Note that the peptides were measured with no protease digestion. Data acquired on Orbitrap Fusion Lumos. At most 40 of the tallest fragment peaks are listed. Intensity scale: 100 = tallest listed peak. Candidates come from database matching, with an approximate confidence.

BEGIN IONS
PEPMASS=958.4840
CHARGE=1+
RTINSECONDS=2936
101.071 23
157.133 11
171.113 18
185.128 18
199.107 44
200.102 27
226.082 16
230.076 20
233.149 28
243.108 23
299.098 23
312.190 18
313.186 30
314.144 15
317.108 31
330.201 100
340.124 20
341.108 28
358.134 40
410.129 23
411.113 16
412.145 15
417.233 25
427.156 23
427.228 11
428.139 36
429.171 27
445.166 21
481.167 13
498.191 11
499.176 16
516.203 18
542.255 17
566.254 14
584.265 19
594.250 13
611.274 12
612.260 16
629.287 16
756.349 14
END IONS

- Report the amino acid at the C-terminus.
  L/I (leucine or isoleucine).

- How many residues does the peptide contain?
  A total of 9 residues.

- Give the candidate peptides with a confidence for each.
  IAQNDSPTL
Probability: 0.99

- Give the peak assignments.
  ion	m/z
y3	330.201
QND internal	358.134
NDS internal	317.108
b3	313.186
y2	233.149
AQND internal	429.171
y4	417.233
imm Q	101.071
NDS-H2O internal	299.098
QNDS internal	445.166
y3-H2O	312.190
b2	185.128
b5	542.255
b6-NH3	612.260
b6	629.287
AQN internal	314.144
y7-H2O	756.349
b6-H2O	611.274
b4	427.228
a2	157.133

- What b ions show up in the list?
  b2, b3, b4, b5 and b6.